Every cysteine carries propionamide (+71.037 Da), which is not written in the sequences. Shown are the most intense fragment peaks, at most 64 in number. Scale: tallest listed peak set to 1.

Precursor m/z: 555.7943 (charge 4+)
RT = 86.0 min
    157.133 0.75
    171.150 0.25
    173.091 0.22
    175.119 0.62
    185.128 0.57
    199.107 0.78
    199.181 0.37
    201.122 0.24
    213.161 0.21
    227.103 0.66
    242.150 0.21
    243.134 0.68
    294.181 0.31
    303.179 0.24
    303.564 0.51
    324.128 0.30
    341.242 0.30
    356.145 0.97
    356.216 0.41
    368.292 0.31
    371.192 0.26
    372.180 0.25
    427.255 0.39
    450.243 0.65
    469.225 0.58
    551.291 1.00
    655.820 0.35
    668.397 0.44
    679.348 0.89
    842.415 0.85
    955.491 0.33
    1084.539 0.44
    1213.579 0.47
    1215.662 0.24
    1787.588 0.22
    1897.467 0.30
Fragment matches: 175.119 is y1, 303.179 is y2, 450.243 is y3, 551.291 is y4, 679.348 is y5, 842.415 is y6, 955.491 is y7, 1084.539 is y8, 1213.579 is y9, 655.820 is y10 2+, 185.128 is b2, 427.255 is b4, 668.397 is b6, 157.133 is a2, 199.107 is int EP-CO, 227.103 is int EP, 242.150 is int LQ, 243.134 is int LE, 356.145 is int EPE, 356.216 is int LLE, 371.192 is int ELQ, 469.225 is int LEPE
Possible identities: {"ALLELQLEPEELYQTFQR": "very strong, 99%"}
Molecular formula: C101H158N24O32; Monoisotopic mass: 2219.1474 Da; Precursor mass error: +0.3 ppm; Intensity explained: 76%; Cleavages seen: 13 of 17; Precursor neutral mass: 2219.148 Da

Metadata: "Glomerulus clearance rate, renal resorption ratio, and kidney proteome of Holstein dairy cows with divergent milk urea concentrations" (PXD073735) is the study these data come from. Material from Bos taurus was analysed. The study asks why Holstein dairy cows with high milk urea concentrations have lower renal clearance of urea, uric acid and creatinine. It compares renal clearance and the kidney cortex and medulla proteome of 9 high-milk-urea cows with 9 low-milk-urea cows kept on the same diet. The sample: strain: German Holstein; material: kidney cortex and medulla; medium: total mixed ration, 15% crude protein. The proteins were cleaved with trypsin. Instrument of acquisition: Q Exactive HF.